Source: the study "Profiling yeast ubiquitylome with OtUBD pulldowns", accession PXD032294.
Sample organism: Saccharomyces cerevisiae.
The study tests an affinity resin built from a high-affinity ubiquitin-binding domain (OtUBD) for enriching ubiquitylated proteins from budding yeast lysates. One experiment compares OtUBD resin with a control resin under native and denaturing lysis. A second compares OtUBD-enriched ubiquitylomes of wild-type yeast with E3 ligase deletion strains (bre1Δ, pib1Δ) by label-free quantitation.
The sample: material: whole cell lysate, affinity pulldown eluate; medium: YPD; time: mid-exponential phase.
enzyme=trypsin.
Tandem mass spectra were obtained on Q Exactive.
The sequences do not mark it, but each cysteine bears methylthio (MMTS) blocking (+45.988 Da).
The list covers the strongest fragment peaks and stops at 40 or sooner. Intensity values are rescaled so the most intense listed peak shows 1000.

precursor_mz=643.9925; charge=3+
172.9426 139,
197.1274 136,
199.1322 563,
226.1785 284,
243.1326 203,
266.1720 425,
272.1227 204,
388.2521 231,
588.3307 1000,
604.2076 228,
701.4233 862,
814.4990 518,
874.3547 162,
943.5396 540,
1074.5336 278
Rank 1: LQDGVPDCIELLAEAGIK - high, 90%
Modifications: only the fixed ones | Chemical formula: C83H140N20O28S2 | Calculated mass: 1928.9587 Da | Mass error: -1.6 ppm | Cleavages seen: 5 of 17 | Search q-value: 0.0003 | Residues the ladder does not order: L1-I9, A13-E14, A15-K18
What each peak is: 388.2521 is y_4, 588.3307 is y_6, 701.4233 is y_7, 814.4990 is y_8, 943.5396 is y_9, 197.1274 is VP internal, 243.1326 is IE internal, 272.1227 is DGV internal, 604.2076 is PDCIE internal